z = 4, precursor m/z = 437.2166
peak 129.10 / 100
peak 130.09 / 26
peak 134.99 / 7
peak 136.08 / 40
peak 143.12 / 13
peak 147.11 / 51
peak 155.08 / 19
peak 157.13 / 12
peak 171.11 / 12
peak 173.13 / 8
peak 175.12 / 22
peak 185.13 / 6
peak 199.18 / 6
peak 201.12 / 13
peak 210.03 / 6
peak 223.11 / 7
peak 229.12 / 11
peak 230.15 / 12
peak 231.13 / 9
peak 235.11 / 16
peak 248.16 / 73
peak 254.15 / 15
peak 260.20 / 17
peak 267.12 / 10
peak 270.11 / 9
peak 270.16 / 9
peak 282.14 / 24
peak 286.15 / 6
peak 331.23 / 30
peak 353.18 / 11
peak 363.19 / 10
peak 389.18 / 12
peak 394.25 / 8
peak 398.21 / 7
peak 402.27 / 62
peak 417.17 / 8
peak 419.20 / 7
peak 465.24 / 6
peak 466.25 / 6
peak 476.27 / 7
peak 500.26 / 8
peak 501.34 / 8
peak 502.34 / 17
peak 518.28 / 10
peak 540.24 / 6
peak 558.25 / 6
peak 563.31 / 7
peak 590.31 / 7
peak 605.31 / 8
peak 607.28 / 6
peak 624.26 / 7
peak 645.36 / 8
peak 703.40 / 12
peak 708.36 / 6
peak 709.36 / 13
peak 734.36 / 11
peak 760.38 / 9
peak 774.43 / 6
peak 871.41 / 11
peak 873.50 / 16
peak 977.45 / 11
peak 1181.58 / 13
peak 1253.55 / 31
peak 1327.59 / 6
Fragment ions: y1-H2O at 129.10, y1-NH3 at 130.09, y1 at 147.11, y2-H2O at 230.15, y2 at 248.16, b2-NH3 at 270.11, y3 at 363.19, b3-NH3 at 417.17, y4 at 476.27, y8^2 at 500.26, y5 at 605.31, y6 at 734.36, y7 at 871.41, y10-NH3 at 1181.58, b10-NH3 at 1253.55
Ranking:
1) [Carbamyl]-KDFNQAKHEEIDTK (prob. 90%)
Mods: carbamylation on the N-terminus
Formula: C74H116N22O27
Theoretical neutral mass: 1744.8380 Da

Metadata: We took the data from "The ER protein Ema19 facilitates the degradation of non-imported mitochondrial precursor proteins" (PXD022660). The study's record names Chlamydomonas reinhardtii and Saccharomyces cerevisiae. Protein cleavage by trypsin. Instrument: Q Exactive HF. Fragment m/z values are singly charged equivalents where a charge could be assigned, and as recorded otherwise.